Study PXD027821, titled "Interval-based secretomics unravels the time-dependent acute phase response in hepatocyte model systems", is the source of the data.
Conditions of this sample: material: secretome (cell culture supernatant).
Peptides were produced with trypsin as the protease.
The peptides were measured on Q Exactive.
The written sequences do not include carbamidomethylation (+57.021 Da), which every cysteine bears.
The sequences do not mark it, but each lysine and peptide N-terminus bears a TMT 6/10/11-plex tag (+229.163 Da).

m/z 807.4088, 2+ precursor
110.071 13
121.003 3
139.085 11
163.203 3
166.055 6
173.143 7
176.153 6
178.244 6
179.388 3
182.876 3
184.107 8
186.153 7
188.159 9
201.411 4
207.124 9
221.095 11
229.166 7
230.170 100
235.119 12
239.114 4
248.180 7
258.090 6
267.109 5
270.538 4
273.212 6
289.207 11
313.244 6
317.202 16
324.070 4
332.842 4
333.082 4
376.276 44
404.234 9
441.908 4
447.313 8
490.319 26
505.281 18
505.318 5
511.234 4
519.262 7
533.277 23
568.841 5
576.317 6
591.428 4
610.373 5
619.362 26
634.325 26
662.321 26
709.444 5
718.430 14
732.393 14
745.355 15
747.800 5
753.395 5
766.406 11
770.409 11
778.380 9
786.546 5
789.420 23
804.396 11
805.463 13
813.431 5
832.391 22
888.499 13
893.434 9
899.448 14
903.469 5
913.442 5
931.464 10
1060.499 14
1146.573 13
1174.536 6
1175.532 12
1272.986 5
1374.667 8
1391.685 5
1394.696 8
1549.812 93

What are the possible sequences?
1. SSEEM[Oxidation]SVENK, 0.99

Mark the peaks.
m/z 230.17: cleaved tag
m/z 289.21: a1
m/z 317.20: b1
m/z 376.28: y1
m/z 404.23: b2
m/z 490.32: y2
m/z 505.28: a3
m/z 533.28: b3
m/z 619.36: y3
m/z 634.33: a4
m/z 662.32: b4
m/z 718.43: y4
m/z 745.36: b5-CH4SO
m/z 805.46: y5
m/z 832.39: b6-CH4SO
m/z 888.50: y6-CH4SO
m/z 931.46: b7-CH4SO
m/z 1060.50: b8-CH4SO
m/z 1174.54: b9-CH4SO